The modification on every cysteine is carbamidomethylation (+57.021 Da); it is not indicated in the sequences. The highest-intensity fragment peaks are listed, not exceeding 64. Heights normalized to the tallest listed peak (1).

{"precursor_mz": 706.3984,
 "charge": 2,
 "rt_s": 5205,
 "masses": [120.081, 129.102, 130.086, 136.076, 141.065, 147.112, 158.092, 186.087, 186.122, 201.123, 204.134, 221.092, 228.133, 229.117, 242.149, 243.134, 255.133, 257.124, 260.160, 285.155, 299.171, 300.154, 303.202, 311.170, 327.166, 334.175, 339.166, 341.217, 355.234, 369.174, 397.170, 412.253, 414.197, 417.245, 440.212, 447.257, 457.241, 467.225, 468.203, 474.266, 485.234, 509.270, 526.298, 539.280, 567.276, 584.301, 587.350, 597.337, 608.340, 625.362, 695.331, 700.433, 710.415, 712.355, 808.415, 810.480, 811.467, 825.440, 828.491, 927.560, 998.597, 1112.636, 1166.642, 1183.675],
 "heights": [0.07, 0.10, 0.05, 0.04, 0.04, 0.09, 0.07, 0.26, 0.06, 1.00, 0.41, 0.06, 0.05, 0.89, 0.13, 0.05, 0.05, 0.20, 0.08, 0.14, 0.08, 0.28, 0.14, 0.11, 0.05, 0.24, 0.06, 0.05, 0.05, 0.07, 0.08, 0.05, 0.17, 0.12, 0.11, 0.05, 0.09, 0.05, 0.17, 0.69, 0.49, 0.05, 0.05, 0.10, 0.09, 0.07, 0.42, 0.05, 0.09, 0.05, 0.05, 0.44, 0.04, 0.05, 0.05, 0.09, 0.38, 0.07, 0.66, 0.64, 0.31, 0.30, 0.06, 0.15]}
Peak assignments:
m/z 147.11: y1 +K
m/z 204.13: y2 +G
m/z 303.20: y3 +V
m/z 417.25: y4 +N
m/z 474.27: y5 +G
m/z 587.35: y6 +I
m/z 700.43: y7 +L
m/z 828.49: y8 +Q
m/z 927.56: y9 +V
m/z 998.60: y10 +A
m/z 1112.64: y11 +N
m/z 1183.68: y12 +A
m/z 229.12: b2 +DL
m/z 300.15: b3 +A
m/z 414.20: b4 +N
m/z 485.23: b5 +A
m/z 584.30: b6 +V
m/z 712.36: b7 +Q
m/z 825.44: b8 +L
m/z 129.10: y1-H2O
m/z 130.09: y1-NH3
m/z 186.12: y2-H2O
m/z 457.24: y5-NH3
m/z 811.47: y8-NH3
m/z 1166.64: y12-NH3
m/z 397.17: b4-NH3
m/z 467.23: b5-H2O
m/z 468.20: b5-NH3
m/z 567.28: b6-NH3
m/z 695.33: b7-NH3
m/z 808.42: b8-NH3
m/z 201.12: a2
m/z 158.09: internal AN-CO
m/z 186.09: internal AN
m/z 228.13: internal VQ
m/z 242.15: internal QL
m/z 257.12: internal ANA
m/z 285.16: internal NAV
m/z 299.17: internal LAN
m/z 341.22: internal VQL
m/z 355.23: internal QLI
m/z 412.25: internal AVQL
Potential peptides:
#1 DLANAVQLIGNVGK | 0.99
Mods: none; Formula: C61H106N18O20; Precursor mass error: -0.6 ppm; Matched intensity: 86%; Bond coverage: 12 of 13; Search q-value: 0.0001; Order taken from the database: D1-L2

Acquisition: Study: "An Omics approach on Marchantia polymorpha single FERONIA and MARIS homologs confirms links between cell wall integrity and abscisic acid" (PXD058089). Taxonomy: Marchantia polymorpha. Conditions of this sample: run type: fraction series; material: thallus with rhizoids; pooled conditions: Tak-1, Tak-2, Mpfer-1, Mpmri-1; extract: strong cation exchange fractionation; fraction: SCX fraction 6. Cleaved with trypsin. The peptide ions were fragmented by HCD; the mass spectrometer was Q Exactive Plus.